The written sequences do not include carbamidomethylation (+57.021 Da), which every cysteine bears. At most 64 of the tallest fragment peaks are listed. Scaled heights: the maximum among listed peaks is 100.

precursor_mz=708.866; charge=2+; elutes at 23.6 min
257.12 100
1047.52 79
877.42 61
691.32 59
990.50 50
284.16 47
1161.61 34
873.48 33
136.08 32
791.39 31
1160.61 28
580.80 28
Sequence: AGQLGLSVACVEGR - good, 90%
Bond coverage: 5 of 13; Precursor neutral mass: 1415.717 Da
Marked peaks: 257.12 = b3, 1047.52 = y10, 877.42 = y8, 691.32 = y6, 990.50 = y9, 1161.61 = y11 isotope, 1160.61 = y11

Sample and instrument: The sample: material: biological traces on historical clothing; extract: SDS-PAGE single band, trypsin digest. Proteolytic enzyme: trypsin. Instrument: Orbitrap Astral.